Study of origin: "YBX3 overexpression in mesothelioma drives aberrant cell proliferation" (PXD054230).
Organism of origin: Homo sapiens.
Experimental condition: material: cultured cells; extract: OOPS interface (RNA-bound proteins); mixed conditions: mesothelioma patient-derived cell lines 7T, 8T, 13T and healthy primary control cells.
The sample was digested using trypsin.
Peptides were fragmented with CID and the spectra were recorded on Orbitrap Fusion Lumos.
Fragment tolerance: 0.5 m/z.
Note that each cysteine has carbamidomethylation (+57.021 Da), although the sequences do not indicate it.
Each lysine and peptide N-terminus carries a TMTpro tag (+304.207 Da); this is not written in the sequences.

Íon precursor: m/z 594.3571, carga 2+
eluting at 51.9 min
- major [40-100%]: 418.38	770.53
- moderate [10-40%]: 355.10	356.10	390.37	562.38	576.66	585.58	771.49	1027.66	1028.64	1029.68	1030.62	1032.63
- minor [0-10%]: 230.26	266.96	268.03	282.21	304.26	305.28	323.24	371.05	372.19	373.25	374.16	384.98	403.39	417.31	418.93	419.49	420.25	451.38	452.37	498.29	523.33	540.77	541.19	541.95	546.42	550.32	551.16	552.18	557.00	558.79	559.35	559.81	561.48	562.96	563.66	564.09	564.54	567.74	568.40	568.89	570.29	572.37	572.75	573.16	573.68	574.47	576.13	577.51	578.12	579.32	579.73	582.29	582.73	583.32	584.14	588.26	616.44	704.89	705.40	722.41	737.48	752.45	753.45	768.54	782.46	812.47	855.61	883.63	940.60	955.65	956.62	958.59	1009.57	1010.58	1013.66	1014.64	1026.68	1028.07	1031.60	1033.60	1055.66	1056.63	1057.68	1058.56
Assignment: LPGPVSSAR (very likely)
Modified residues: only the fixed ones
Calculated monoisotopic mass: 1186.6995 Da
Intensity explained: 41%
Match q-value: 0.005
Taxon: Homo sapiens
Assigned peaks: 770.53: y8, 418.38: b1, 572.37: b3, 768.54: b5, 1013.66: b8, 753.45: y8-NH3, 390.37: a1, 585.58: p-H2O++, 771.49: y8 iso1, 1014.64: b8 iso1